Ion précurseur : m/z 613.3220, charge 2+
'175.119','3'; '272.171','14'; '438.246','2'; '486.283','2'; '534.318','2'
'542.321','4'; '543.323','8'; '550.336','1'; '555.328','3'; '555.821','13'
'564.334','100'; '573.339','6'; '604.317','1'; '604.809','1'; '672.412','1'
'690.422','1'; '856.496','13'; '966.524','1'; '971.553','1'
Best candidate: [TMTpro]-RQTPS[Phospho]PR (prob. 99%)
Bonds covered: 3 of 6
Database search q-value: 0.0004
Protein match: Genetic suppressor element 1 (GSE1, Q14687)
Residues: 836-842
Species: Homo sapiens
Marked peaks: y1 (175.119) | y2 (272.171) | y4-H3PO4 (438.246) | precursor-H3PO4++ (564.334) | precursor-H2O++ (604.317) | precursor-NH3++ (604.809) | b3-H2O (672.412) | b3 (690.422) | b5-H3PO4 (856.496)

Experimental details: The sample analysed here came from Homo sapiens. Recorded for this sample: run type: fraction series; extract: Fe-NTA phosphopeptide enrichment; fraction: 21. Enzymatic digestion was performed using trypsin. Which instrument and fragmentation? Orbitrap Ascend and HCD.